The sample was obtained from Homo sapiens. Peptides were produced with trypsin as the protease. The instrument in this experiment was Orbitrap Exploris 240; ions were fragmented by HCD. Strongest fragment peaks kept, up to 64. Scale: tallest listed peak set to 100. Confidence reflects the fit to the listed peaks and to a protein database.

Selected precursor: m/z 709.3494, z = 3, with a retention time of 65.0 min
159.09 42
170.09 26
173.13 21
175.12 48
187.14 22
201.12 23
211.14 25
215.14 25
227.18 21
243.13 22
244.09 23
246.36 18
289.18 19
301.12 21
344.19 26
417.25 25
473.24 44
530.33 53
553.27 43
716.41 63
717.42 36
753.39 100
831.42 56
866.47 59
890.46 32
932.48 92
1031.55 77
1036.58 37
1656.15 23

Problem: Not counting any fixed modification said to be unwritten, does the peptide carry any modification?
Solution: Negative.

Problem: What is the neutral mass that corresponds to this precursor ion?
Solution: 2125.026 Da, i.e. (m/z − 1.00728) × 3.

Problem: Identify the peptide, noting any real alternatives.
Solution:
#1 ITFEDFNEVVTDWILER - 0.99

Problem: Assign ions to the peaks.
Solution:
Imm-W: 159.09
int VT-CO: 173.13
y1: 175.12
a2: 187.14
int VT: 201.12
b2: 215.14
int LE: 243.13
int NE: 244.09
y3: 417.25
y4: 530.33
y5: 716.41
y7: 932.48
y8: 1031.55